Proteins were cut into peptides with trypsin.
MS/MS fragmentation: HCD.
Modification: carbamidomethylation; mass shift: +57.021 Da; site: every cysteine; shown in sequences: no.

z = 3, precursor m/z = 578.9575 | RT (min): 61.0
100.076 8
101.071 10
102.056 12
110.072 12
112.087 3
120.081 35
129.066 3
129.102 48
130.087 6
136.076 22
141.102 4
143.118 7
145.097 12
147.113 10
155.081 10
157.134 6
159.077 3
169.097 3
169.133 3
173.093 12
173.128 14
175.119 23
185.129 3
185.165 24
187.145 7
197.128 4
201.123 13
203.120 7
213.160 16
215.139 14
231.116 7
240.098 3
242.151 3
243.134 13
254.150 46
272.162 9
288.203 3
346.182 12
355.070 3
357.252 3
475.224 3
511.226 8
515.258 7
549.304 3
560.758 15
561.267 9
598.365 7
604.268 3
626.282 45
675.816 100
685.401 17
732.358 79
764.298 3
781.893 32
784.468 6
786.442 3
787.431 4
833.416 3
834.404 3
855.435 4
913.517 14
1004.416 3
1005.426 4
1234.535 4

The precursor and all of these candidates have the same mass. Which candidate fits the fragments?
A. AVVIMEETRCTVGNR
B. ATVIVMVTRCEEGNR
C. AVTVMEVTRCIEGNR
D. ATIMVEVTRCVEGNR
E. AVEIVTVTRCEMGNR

Choice B, ATVIVMVTRCEEGNR.

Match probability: 99%
Ions assigned:
175.119,y1
346.182,y3
475.224,y4
604.268,y5
764.298,y6
511.226,y8++
560.758,y9++
626.282,y10++
675.816,y11++
732.358,y12++
781.893,y13++
173.093,b2
272.162,b3
1004.416,y8-NH3
1234.535,y10-NH3
155.081,b2-H2O
254.150,b3-H2O
145.097,a2
173.128,int. TV-CO
185.165,int. VI-CO
201.123,int. TV
203.120,int. VM-CO
213.160,int. VI
231.116,int. VM
102.056,E immonium
112.087,R-NH3 immonium